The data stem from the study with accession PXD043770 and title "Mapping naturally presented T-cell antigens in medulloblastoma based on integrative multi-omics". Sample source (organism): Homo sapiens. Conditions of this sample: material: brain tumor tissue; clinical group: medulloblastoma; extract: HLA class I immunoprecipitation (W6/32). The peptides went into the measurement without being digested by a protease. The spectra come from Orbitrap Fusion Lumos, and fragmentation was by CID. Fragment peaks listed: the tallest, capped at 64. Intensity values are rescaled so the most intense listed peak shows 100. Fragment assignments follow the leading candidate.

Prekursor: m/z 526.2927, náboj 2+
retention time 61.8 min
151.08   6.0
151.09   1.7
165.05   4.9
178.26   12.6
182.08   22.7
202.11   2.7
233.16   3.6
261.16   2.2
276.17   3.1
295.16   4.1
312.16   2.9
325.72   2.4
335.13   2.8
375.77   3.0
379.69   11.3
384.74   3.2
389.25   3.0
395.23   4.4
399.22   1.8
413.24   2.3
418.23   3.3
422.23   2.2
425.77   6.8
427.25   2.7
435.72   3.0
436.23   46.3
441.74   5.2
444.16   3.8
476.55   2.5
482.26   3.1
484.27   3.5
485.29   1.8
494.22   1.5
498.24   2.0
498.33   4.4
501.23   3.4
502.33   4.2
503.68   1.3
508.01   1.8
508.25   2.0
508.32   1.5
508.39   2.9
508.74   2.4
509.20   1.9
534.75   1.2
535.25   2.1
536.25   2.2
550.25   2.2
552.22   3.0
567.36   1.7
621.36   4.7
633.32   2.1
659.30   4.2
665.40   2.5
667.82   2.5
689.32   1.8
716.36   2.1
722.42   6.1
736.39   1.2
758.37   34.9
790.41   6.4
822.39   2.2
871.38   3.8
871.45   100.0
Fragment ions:
* 276.17 = y(2)
* 389.25 = y(3)
* 502.33 = y(4)
* 665.40 = y(5)
* 722.42 = y(6)
* 550.25 = b(5)
* 312.16 = b(3)-H2O
Best match: DTIGYLLTR
Confidence: fairly confident
Monoisotopic mass: 1050.5710 Da
Error: -0.1 ppm
Explained intensity: 6%
Bonds covered: 5 of 8
Protein: N-alpha-acetyltransferase 25, NatB auxiliary subunit (NAA25, Q14CX7)
Position in protein: 540-548
Order taken from the database: D1-I3, T8-R9